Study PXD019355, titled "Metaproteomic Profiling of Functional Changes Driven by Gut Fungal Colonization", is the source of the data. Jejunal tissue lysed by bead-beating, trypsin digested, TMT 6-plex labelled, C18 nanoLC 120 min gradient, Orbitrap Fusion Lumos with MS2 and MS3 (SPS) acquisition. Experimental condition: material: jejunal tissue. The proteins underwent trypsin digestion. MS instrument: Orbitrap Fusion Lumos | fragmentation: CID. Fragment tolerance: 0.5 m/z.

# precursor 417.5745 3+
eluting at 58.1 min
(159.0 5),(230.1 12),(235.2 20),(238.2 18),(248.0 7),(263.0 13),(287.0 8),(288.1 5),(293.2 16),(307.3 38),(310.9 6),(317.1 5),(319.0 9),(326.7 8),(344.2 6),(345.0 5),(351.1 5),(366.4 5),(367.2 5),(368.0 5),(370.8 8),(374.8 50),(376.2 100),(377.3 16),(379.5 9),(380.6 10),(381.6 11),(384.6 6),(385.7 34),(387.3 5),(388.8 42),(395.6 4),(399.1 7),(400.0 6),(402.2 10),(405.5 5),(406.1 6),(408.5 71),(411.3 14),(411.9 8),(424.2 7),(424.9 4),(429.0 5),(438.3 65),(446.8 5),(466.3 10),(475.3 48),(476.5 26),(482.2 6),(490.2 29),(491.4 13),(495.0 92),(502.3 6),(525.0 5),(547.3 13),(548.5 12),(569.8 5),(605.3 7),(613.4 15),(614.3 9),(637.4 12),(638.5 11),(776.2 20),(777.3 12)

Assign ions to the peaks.
376.2 is y1, 475.3 is y2, 238.2 is y2(2+), 495.0 is y6(2+), 263.0 is b2, 613.4 is b5, 307.3 is b5(2+), 776.2 is b6, 388.8 is b6(2+), 438.3 is b7(2+), 402.2 is b3-NH3, 379.5 is y7(3+) or b6-H2O(2+), 377.3 is y1 13C, 777.3 is b6 13C

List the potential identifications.
DFRPPYVK(tmt) (0.95)

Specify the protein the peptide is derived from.
Pyrethroid hydrolase Ces2e (Ces2e, Q8BK48), residues 447 to 454.